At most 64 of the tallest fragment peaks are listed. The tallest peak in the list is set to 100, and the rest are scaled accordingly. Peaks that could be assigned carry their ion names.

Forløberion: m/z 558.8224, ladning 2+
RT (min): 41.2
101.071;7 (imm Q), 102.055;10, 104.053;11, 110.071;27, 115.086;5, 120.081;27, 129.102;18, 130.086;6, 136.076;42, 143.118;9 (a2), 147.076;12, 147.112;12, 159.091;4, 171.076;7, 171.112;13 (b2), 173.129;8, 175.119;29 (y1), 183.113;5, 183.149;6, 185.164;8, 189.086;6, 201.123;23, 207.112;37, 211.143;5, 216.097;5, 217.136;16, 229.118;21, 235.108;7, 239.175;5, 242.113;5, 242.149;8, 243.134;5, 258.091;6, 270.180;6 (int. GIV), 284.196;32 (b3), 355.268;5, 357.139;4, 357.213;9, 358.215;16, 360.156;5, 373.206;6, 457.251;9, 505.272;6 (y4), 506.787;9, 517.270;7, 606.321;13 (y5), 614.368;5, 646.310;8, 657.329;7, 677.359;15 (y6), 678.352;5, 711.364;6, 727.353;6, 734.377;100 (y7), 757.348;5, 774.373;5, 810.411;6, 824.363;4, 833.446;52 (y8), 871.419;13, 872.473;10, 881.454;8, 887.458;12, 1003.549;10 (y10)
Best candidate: LGIVGATTTQR
ID confidence: almost certain
Close rivals: none close
Modifications: none; Calculated mass: 1115.6299 Da; Error: +0.3 ppm; Share of listed intensity explained: 36%; Bonds covered: 8 of 10; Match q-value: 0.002; Protein match: Periostin (POSTN, Q15063); Observed mass: 1115.630 Da

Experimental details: Species: Homo sapiens. The sample: material: tumor tissue; clinical group: papillary craniopharyngioma. The digestion used trypsin. Instrument: Q Exactive Plus (fragmentation by HCD).